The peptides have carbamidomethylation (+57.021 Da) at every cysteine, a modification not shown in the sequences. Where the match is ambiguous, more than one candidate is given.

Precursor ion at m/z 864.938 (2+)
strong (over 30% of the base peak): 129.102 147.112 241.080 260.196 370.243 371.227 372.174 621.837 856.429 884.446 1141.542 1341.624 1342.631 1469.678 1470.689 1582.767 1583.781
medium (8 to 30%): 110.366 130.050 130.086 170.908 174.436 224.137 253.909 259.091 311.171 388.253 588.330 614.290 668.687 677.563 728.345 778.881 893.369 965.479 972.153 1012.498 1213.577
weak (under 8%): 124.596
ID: EEQ[+0.9840]AELWNNLIQIK, probability 50% / EEQAELWNN[+0.9840]LIQIK, probability 20% / EEQAELWN[+0.9840]NLIQIK, probability 15%
Too few site-determining ions to place the modification firmly.
Identified fragments, taking the likeliest candidate: y1-H2O+ at 129.102, y1+ at 147.112, b11+ iso1 at 1342.631, b11+ at 1341.624, b12+ iso1 at 1470.689, b12+ at 1469.678, y2+ at 260.196, b13+ iso1 at 1583.781, b2-H2O+ at 241.080, y3-H2O+ at 370.243, parent-NH3++ at 856.429, b13+ at 1582.767, y3-NH3+ at 371.227, y1-NH3+ at 130.086, y3+ at 388.253, b2+ at 259.091

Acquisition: The material is from Homo sapiens. Ion dissociation was performed by HCD.